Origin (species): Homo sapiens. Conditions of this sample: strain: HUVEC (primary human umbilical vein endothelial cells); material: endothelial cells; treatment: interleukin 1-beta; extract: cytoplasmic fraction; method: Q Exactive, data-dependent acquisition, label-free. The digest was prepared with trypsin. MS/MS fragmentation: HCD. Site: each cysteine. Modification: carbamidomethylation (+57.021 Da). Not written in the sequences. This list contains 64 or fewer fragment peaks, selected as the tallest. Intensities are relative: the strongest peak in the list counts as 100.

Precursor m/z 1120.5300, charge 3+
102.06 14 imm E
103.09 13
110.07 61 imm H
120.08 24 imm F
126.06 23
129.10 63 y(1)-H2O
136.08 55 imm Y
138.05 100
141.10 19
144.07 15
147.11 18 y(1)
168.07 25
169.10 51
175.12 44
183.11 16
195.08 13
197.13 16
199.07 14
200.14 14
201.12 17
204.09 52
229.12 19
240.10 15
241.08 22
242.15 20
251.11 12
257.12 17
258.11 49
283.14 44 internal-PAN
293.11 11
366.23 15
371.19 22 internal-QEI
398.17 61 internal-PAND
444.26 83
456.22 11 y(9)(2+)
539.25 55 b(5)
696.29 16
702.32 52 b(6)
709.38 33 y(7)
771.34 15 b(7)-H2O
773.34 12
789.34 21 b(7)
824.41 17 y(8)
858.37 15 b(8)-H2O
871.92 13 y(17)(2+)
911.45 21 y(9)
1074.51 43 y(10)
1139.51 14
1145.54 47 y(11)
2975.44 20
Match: HSSVQYSSEQQEILPANDSLAYSDSAGSFLK via the M+1 peak
Certainty: good
Residues the ladder does not order: H1-Q5, S8-L14, P15-L20, S25-L30